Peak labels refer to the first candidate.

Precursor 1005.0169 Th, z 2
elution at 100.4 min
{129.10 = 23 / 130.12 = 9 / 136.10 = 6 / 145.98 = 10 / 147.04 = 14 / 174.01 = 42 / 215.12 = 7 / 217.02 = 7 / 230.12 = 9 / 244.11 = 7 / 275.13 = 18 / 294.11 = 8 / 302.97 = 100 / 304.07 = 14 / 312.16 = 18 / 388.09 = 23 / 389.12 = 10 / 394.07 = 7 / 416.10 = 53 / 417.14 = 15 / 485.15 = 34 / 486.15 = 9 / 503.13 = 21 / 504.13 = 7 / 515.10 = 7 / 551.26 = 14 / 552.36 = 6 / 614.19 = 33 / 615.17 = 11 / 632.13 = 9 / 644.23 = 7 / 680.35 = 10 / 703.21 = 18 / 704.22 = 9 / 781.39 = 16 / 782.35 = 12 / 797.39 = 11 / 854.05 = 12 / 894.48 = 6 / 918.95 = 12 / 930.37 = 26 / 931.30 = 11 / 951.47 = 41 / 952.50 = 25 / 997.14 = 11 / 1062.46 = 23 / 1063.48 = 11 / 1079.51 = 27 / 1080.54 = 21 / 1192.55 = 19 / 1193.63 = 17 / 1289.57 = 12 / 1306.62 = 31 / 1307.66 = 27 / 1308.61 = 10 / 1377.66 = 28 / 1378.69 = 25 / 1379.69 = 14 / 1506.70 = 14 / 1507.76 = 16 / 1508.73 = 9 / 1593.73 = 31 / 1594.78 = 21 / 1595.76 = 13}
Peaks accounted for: 147.04 (y1), 275.13 (y2), 551.26 (y4), 680.35 (y5), 781.39 (y6), 894.48 (y7), 951.47 (y8), 1079.51 (y9), 1192.55 (y10), 1306.62 (y11), 1377.66 (y12), 1506.70 (y13), 1593.73 (y14), 797.39 (y14++), 854.05 (y15++), 918.95 (y16++), 174.01 (b1), 302.97 (b2), 416.10 (b3), 503.13 (b4), 632.13 (b5), 703.21 (b6), 930.37 (b8), 129.10 (y1-H2O), 1062.46 (y9-NH3), 1289.57 (y11-NH3), 485.15 (b4-H2O), 614.19 (b5-H2O), 145.98 (a1), 388.09 (a3), 136.10 (imm Y), 417.14 (b3 isotope), 486.15 (b4-H2O isotope), 504.13 (b4 isotope), 552.36 (y4 isotope), 615.17 (b5-H2O isotope), 704.22 (b6 isotope), 931.30 (b8 isotope), 952.50 (y8 isotope), 1063.48 (y9-NH3 isotope), 1080.54 (y9 isotope), 1193.63 (y10 isotope), 1307.66 (y11 isotope), 1378.69 (y12 isotope), 1507.76 (y13 isotope), 1594.78 (y14 isotope)
Possible sequences:
1) [Acetyl]-MELSEANLQGLTEYLKK | 0.99
Chemical formula: C88H145N21O30S | Mass error: +0.3 ppm | Backbone bonds with an ion: 15 of 16 | Source protein: Exportin-2 (cse1l.S, A0A1L8ELC5) | Residues: 1-17 | Organism: Xenopus laevis

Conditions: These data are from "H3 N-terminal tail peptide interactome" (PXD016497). Sample origin: Xenopus laevis. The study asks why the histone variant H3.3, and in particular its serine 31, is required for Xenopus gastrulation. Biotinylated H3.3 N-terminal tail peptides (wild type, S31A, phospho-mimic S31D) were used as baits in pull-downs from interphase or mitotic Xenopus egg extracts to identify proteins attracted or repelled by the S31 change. Cleaved with trypsin. The peptide ions were fragmented by HCD; the mass spectrometer was Orbitrap Fusion. Fragment tolerance: 0.5 m/z.